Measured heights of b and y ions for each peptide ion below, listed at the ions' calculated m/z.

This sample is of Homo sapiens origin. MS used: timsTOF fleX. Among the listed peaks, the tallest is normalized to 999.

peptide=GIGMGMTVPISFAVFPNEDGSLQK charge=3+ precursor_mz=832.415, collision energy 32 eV
mz 388.255; height 384; ion y3,
mz 494.241; height 999; ion y9++,
mz 547.237; height 436; ion b6,
mz 567.775; height 999; ion y10++,
mz 617.309; height 621; ion y11++,
mz 647.336; height 378; ion y6,
mz 648.284; height 269; ion b7,
mz 726.362; height 781; ion y13++,
mz 747.353; height 628; ion b8,
mz 769.878; height 538; ion y14++,
mz 776.378; height 115; ion y7,
mz 826.420; height 378; ion y15++,
mz 844.406; height 301; ion b9,
mz 874.946; height 570; ion y16++,
mz 890.421; height 320; ion y8,
mz 924.481; height 570; ion y17++,
mz 975.004; height 269; ion y18++,
mz 987.474; height 775; ion y9,
mz 1044.522; height 340; ion b11,
mz 1069.035; height 391; ion y20++,
mz 1134.543; height 474; ion y10,
mz 1134.556; height 307; ion y21++,
mz 1191.590; height 301; ion b12,
mz 1219.608; height 134; ion y23++,
mz 1233.611; height 372; ion y11,
mz 1262.627; height 275; ion b13,
mz 1304.648; height 429; ion y12,
mz 1361.696; height 147; ion b14,
mz 1508.764; height 224; ion b15,
mz 1538.749; height 141; ion y14

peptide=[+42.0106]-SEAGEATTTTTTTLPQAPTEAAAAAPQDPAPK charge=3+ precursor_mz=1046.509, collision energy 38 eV
mz 330.130; height 500; ion b3,
mz 387.151; height 844; ion b4,
mz 412.255; height 394; ion y4,
mz 516.194; height 760; ion b5,
mz 527.282; height 598; ion y5,
mz 587.231; height 514; ion b6,
mz 669.338; height 274; ion y14++,
mz 688.278; height 366; ion b7,
mz 717.865; height 711; ion y15++,
mz 752.394; height 823; ion y7,
mz 753.383; height 732; ion y16++,
mz 789.326; height 457; ion b8,
mz 823.431; height 753; ion y8,
mz 865.939; height 999; ion y18++,
mz 890.374; height 676; ion b9,
mz 894.468; height 464; ion y9,
mz 922.481; height 809; ion y19++,
mz 965.505; height 485; ion y10,
mz 973.005; height 317; ion y20++,
mz 991.421; height 310; ion b10,
mz 1023.529; height 535; ion y21++,
mz 1036.542; height 387; ion y11,
mz 1074.053; height 492; ion y22++,
mz 1092.469; height 464; ion b11,
mz 1107.579; height 387; ion y12,
mz 1175.100; height 697; ion y24++,
mz 1193.517; height 246; ion b12,
mz 1225.624; height 324; ion y25++,
mz 1276.148; height 936; ion y26++,
mz 1294.564; height 352; ion b13,
mz 1404.698; height 654; ion y29++,
mz 1407.649; height 324; ion b14,
mz 1434.722; height 612; ion y15

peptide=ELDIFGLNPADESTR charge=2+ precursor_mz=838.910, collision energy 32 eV
mz 358.161; height 793; ion b3,
mz 363.199; height 886; ion y3,
mz 471.245; height 268; ion b4,
mz 492.241; height 679; ion y4,
mz 607.268; height 741; ion y5,
mz 618.313; height 309; ion b5,
mz 675.335; height 453; ion b6,
mz 678.305; height 278; ion y6,
mz 775.358; height 999; ion y7,
mz 788.419; height 886; ion b7,
mz 889.401; height 731; ion y8,
mz 902.462; height 659; ion b8,
mz 999.515; height 577; ion b9,
mz 1002.485; height 639; ion y9,
mz 1059.506; height 741; ion y10,
mz 1185.579; height 216; ion b11,
mz 1206.575; height 855; ion y11,
mz 1314.621; height 566; ion b12,
mz 1434.686; height 227; ion y13

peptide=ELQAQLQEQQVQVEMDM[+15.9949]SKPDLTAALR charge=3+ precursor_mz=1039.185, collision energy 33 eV
mz 442.230; height 301; ion b4,
mz 570.288; height 892; ion b5,
mz 683.372; height 301; ion b6,
mz 811.431; height 388; ion b7,
mz 910.948; height 786; ion y16++,
mz 960.482; height 699; ion y17++,
mz 1024.511; height 611; ion y18++,
mz 1088.541; height 572; ion y19++,
mz 1217.091; height 999; ion y21++,
mz 1273.633; height 320; ion y22++,
mz 1293.115; height 388; ion b22++,
mz 1337.662; height 116; ion y23++,
mz 1651.829; height 223; ion b14

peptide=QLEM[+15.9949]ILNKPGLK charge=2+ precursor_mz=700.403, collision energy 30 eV
mz 371.193; height 844; ion b3,
mz 414.271; height 999; ion y4,
mz 518.228; height 554; ion b4,
mz 542.366; height 363; ion y5,
mz 656.409; height 681; ion y6,
mz 744.396; height 708; ion b6,
mz 769.493; height 563; ion y7,
mz 882.577; height 518; ion y8,
mz 1029.613; height 300; ion y9

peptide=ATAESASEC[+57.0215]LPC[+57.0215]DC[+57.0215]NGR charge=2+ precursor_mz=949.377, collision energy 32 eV
mz 373.172; height 970; ion b4,
mz 460.204; height 899; ion b5,
mz 506.214; height 557; ion y4,
mz 531.241; height 785; ion b6,
mz 618.273; height 714; ion b7,
mz 621.241; height 799; ion y5,
mz 747.316; height 928; ion b8,
mz 781.272; height 599; ion y6,
mz 878.324; height 828; ion y7,
mz 907.346; height 970; ion b9,
mz 991.408; height 571; ion y8,
mz 1020.430; height 557; ion b10,
mz 1151.439; height 728; ion y9,
mz 1280.482; height 999; ion y10,
mz 1367.514; height 928; ion y11,
mz 1392.541; height 400; ion b13,
mz 1525.583; height 557; ion y13

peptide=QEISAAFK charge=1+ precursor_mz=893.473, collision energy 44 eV
mz 294.181; height 453; ion y2,
mz 365.218; height 142; ion y3,
mz 371.193; height 510; ion b3,
mz 436.255; height 78; ion y4,
mz 458.225; height 432; ion b4,
mz 523.287; height 567; ion y5,
mz 529.262; height 999; ion b5,
mz 600.299; height 567; ion b6,
mz 636.372; height 716; ion y6,
mz 747.367; height 850; ion b7,
mz 765.414; height 333; ion y7

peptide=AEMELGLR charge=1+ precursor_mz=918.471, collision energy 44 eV
mz 458.309; height 895; ion y4,
mz 461.170; height 700; ion b4,
mz 574.254; height 636; ion b5,
mz 631.276; height 804; ion b6,
mz 718.392; height 921; ion y6,
mz 744.360; height 999; ion b7

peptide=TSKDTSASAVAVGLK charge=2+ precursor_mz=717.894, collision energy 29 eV
mz 487.324; height 999; ion y5,
mz 744.461; height 617; ion y8,
mz 902.531; height 595; ion y10,
mz 948.463; height 978; ion b10,
mz 1118.569; height 638; ion b12,
mz 1118.605; height 553; ion y12

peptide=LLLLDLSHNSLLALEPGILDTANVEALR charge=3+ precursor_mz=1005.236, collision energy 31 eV
mz 359.240; height 808; ion y3,
mz 488.283; height 272; ion y4,
mz 666.898; height 636; ion b12++,
mz 684.878; height 663; ion y13++,
mz 701.394; height 590; ion y6,
mz 702.417; height 781; ion b13++,
mz 823.480; height 863; ion b15++,
mz 873.479; height 345; ion y8,
mz 957.059; height 445; ion b18++,
mz 988.506; height 182; ion y9,
mz 1013.601; height 999; ion b19++,
mz 1101.590; height 390; ion y10,
mz 1219.704; height 372; ion b11,
mz 1328.234; height 699; ion b25++,
mz 1332.789; height 518; ion b12,
mz 1368.748; height 754; ion y13,
mz 1403.826; height 400; ion b13,
mz 1420.294; height 454; ion b27++

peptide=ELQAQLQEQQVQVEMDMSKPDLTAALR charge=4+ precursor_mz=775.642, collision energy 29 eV
mz 243.134; height 208; ion b2,
mz 371.193; height 173; ion b3,
mz 428.748; height 315; ion y8++,
mz 430.277; height 208; ion y4,
mz 442.230; height 496; ion b4,
mz 492.795; height 319; ion y9++,
mz 531.325; height 275; ion y5,
mz 536.311; height 346; ion y10++,
mz 570.288; height 641; ion b5,
mz 601.832; height 342; ion y11++,
mz 644.409; height 236; ion y6,
mz 659.345; height 315; ion y12++,
mz 683.372; height 645; ion b6,
mz 724.865; height 527; ion y13++,
mz 759.436; height 169; ion y7,
mz 789.387; height 531; ion y14++,
mz 811.431; height 240; ion b7,
mz 838.921; height 999; ion y15++,
mz 856.489; height 500; ion y8,
mz 902.950; height 944; ion y16++,
mz 940.473; height 263; ion b8,
mz 952.484; height 409; ion y17++,
mz 1016.514; height 885; ion y18++,
mz 1068.532; height 212; ion b9,
mz 1071.616; height 43; ion y10,
mz 1080.543; height 248; ion y19++,
mz 1145.064; height 150; ion y20++,
mz 1196.591; height 177; ion b10,
mz 1202.656; height 75; ion y11,
mz 1209.094; height 220; ion y21++,
mz 1295.659; height 35; ion b11,
mz 1335.641; height 232; ion b23++

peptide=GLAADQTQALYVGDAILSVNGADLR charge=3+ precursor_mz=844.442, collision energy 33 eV
mz 288.203; height 502; ion y2,
mz 313.187; height 292; ion b4,
mz 403.230; height 561; ion y3,
mz 416.220; height 654; ion y8++,
mz 428.214; height 368; ion b5,
mz 474.267; height 473; ion y4,
mz 531.289; height 894; ion y5,
mz 556.273; height 555; ion b6,
mz 564.822; height 590; ion y11++,
mz 645.331; height 999; ion y6,
mz 657.320; height 228; ion b7,
mz 744.400; height 648; ion y7,
mz 781.912; height 573; ion y15++,
mz 785.379; height 315; ion b8,
mz 831.432; height 724; ion y8,
mz 838.454; height 456; ion y16++,
mz 856.416; height 210; ion b9,
mz 944.516; height 450; ion y9,
mz 969.500; height 491; ion b10,
mz 1057.600; height 905; ion y10,
mz 1128.637; height 386; ion y11,
mz 1132.563; height 164; ion b11,
mz 1231.632; height 269; ion b12,
mz 1474.717; height 438; ion b15

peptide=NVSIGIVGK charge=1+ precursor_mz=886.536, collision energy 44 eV
mz 301.151; height 517; ion b3,
mz 471.256; height 115; ion b5,
mz 473.308; height 551; ion y5,
mz 584.340; height 539; ion b6,
mz 586.392; height 562; ion y6,
mz 683.409; height 678; ion b7,
mz 772.493; height 999; ion y8

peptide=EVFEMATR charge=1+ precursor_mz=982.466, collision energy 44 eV
mz 505.229; height 400; ion b4,
mz 607.287; height 564; ion y5,
mz 636.270; height 670; ion b5,
mz 808.355; height 999; ion b7,
mz 853.424; height 129; ion y7